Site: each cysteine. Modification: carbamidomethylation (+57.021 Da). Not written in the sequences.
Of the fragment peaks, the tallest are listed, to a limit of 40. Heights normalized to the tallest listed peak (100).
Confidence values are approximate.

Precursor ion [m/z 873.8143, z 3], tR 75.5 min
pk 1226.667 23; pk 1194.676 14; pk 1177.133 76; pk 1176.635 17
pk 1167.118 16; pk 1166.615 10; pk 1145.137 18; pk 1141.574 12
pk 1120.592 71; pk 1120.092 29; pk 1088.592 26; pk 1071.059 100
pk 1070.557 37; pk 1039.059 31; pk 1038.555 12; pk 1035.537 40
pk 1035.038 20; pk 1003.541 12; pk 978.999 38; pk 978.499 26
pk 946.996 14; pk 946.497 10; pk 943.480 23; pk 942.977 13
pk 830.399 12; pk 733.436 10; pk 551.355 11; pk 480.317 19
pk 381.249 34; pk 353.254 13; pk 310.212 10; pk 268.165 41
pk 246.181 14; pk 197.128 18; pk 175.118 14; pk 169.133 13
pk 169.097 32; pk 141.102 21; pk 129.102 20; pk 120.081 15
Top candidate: APVLVALALIEGGM[Oxidation]KYEDAVQFIR [probable, 90%]
Formula: C120H195N29O34S
Calculated mass: 2618.4142 Da
Precursor mass error: +2.6 ppm
Bond coverage: 10 of 23
From protein: Protein tyrosine phosphatase type IVA 1 (PTP4A1, Q93096)
Protein positions: 111-134
Precursor neutral mass: 2618.421 Da
Order taken from the database: A1-P2, L9-D18, A19-F22
Peaks accounted for: 175.118 y1; 733.436 y6; 942.977 y16^2+; 978.499 y17^2+; 1035.038 y18^2+; 1070.557 y19^2+; 1120.092 y20^2+; 1176.635 y21^2+; 169.097 b2; 268.165 b3; 381.249 b4; 480.317 b5; 551.355 b6; 1166.615 b22^2+; 946.497 y17-CH4SO^2+; 1038.555 y19-CH4SO^2+; 141.102 a2; 353.254 a4; 310.212 internal PVL; 120.081 F immonium; 943.480 y16^2+ M+1; 946.996 y17-CH4SO^2+ M+1; 978.999 y17^2+ M+1; 1035.537 y18^2+ M+1; 1120.592 y20^2+ M+1; 1167.118 b22^2+ M+1

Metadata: The biological material was derived from Homo sapiens. Recorded for this sample: clinical group: histologically normal; time: fetal; material: brain; extract: SDS-PAGE gel protein fractionation; method: gel fractionation, LTQ Orbitrap Velos; fraction: 25. The peptides result from digestion with trypsin. Fragmented by HCD.